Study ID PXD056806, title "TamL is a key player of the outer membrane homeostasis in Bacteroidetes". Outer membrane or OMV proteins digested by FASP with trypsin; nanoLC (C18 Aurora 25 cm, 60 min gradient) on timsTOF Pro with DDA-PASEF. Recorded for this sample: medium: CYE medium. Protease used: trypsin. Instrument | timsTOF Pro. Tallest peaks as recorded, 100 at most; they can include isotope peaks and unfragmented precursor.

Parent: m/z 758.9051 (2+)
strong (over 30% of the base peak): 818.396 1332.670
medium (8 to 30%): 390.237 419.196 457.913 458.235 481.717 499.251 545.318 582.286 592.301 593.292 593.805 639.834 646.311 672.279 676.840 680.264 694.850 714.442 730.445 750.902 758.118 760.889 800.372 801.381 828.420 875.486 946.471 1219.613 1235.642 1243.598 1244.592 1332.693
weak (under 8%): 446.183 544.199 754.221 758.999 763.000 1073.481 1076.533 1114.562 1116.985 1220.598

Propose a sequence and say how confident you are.
1. ALLSWKPESDDKK	99%

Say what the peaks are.
818.396 = y7, 1332.670 = y11, 390.237 = y3, 676.840 = b12-H2O 2+, 946.471 = y8, 592.301 = y5, 800.372 = y7-H2O, 1219.613 = y10, 801.381 = y7-H2O isotope, 1114.562 = y9-H2O

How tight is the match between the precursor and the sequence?
Theoretical m/z 758.9039; mass error +1.5 ppm.

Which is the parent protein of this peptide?
Glycosyl hydrolase-like 10 domain-containing protein (Fjoh_4809, A5FAG6), residues 420 to 432.